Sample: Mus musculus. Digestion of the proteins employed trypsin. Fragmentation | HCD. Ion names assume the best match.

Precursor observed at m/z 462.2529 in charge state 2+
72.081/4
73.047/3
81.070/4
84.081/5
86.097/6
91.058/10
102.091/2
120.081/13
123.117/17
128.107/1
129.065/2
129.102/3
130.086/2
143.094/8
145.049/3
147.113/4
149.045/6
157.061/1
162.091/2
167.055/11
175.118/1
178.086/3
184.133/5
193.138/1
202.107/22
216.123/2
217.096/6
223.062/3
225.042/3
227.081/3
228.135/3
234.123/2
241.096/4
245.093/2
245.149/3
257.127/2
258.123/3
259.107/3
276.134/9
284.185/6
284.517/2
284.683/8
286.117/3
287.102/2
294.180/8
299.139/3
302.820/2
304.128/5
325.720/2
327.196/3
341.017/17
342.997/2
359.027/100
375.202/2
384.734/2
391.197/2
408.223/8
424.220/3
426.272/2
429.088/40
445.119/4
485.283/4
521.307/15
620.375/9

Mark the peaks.
mz,ion
147.113,y1
294.180,y2
408.223,y3
521.307,y4
620.375,y5
157.061,b1
304.128,b2
129.102,y1-H2O
130.086,y1-NH3
391.197,y3-NH3
286.117,b2-H2O
287.102,b2-NH3
129.065,a1
276.134,a2
375.202,a3
72.081,imm V
84.081,imm K-NH3
86.097,imm L/I
120.081,imm F

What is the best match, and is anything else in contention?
{"[Acetyl]-NFVINFK": "85%", "another sequence or form": "15%"}

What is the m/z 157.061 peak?
m/z 157.061 = b1; the first residue (N), charge 1+.